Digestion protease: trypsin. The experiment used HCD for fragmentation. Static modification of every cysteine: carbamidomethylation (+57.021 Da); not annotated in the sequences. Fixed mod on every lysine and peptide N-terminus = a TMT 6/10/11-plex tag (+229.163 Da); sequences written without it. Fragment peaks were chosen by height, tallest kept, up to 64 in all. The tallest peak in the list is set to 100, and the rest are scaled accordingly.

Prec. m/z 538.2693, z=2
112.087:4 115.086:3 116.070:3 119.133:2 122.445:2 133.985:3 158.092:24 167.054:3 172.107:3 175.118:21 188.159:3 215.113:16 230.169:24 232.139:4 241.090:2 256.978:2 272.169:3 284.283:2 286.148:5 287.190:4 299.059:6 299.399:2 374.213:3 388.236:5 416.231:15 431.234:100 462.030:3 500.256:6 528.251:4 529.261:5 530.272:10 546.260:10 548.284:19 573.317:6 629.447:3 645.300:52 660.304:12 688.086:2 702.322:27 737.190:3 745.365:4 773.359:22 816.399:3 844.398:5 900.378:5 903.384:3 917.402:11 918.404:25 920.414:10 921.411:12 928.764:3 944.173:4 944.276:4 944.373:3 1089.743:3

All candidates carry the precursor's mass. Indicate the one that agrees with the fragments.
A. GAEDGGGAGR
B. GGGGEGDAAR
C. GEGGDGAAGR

Best fit: C
Totals of matched b and y ions: 5 for A, 2 for B and 13 for C.

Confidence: high, 99%
Ions assigned: 431.234: y5 | 645.300: b5 | 702.322: b6 | 230.169: intact tag | 158.092: y1-NH3 | 773.359: b7 | 175.118: y1 | 215.113: y2-NH3 | 416.231: b2 | 660.304: y8 | 530.272: b4 | 546.260: y6 | 844.398: b8 | 388.236: a2 | 286.148: y3-NH3 | 529.261: p-H2O²⁺ | 528.251: y6-H2O | 287.190: b1 | 112.087: Imm-R-NH3 | 232.139: y2 | 745.365: a7 | 816.399: a8 | 374.213: y4